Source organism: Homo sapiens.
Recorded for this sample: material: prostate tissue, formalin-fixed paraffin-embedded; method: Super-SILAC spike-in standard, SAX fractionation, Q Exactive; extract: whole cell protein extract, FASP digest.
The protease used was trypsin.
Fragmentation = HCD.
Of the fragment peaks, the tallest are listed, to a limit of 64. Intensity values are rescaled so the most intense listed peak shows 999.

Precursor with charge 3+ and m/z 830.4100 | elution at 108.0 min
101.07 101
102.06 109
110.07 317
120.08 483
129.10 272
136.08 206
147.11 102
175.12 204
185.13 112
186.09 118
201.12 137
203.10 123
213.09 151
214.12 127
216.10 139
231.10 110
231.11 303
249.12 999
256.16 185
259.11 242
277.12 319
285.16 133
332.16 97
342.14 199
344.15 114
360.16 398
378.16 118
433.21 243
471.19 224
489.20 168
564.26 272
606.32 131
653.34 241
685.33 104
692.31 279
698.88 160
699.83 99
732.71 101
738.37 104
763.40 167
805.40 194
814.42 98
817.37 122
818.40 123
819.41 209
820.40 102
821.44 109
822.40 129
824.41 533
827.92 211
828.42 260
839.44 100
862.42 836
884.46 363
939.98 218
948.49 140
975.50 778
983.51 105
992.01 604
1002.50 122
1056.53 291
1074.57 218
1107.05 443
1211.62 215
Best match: EFTESQLQ(deam)EGKHVIGLQMGSNR (confidence 99%)
Modified residues: deamidation on Q8; Elemental formula: C105H169N31O37S; Cleavages seen: 17 of 21; Organism: Homo sapiens; Precursor neutral mass: 2488.208 Da; Order taken from the database: E1-F2, G10-K11, G19-N21
Matched peaks: 249.12 [a2], 862.42 [y8], 975.50 [y9], 992.01 [y18++], 824.41 [parent-H2O+++], 120.08 [immonium F], 1107.05 [y20++], 360.16 [b3-H2O], 884.46 [y16++], 277.12 [b2], 110.07 [immonium H], 1056.53 [y19++], 692.31 [y6], 564.26 [y5], 828.42 [y15++ iso1], 433.21 [y4], 259.11 [b2-H2O], 939.98 [y17-NH3++], 1074.57 [y10], 1211.62 [y11], 827.92 [y15++], 819.41 [y15-NH3++], 175.12 [y1], 805.40 [y7], 489.20 [b4-H2O], 763.40 [y14++], 698.88 [y13++], 213.09 [internal-TE-H2O], 948.49 [y17++], 216.10 [internal-SQ], 606.32 [y11++], 203.10 [internal-TE-CO], 817.37 [b7-H2O], 378.16 [b3], 231.10 [internal-TE], 102.06 [a1], 738.37 [y20+++], 101.07 [immonium Q]